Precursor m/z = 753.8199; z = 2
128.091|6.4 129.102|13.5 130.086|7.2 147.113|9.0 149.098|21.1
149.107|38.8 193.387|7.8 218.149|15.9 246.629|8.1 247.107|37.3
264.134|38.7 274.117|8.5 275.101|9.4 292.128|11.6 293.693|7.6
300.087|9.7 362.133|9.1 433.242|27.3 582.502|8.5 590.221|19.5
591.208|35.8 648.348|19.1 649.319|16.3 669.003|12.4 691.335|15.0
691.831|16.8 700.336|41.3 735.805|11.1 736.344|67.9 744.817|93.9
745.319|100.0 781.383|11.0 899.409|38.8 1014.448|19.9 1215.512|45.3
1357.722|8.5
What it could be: {"QYSNDYSSESQAK": "99%"}
Mods: none
Elemental formula: C62H91N17O27
Precursor mass error: -1.2 ppm
Explained intensity: 68%
Bonds covered: 8 of 12
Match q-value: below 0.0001
Source protein: Ferredoxin (CLOSTASPAR_05248, C0D7K1)
Protein's organism: [Clostridium] asparagiforme
Observed mass: 1505.625 Da
Fragment assignments: 147.113 y1, 218.149 y2, 433.242 y4, 649.319 y6, 736.344 y7, 899.409 y8, 1014.448 y9, 1215.512 y11, 292.128 b2, 129.102 y1-H2O, 130.086 y1-NH3, 274.117 b2-H2O, 275.101 b2-NH3, 362.133 b3-NH3, 590.221 b5-H2O, 591.208 b5-NH3, 264.134 a2, 744.817 precursor-H2O²⁺, 745.319 precursor-NH3²⁺

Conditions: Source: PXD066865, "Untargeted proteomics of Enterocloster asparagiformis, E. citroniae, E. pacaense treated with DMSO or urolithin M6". Experimental condition: material: cell lysate; treatment: vehicle (DMSO); time: 4 h. Protease for the digest: trypsin. Instrument of acquisition: Orbitrap Fusion.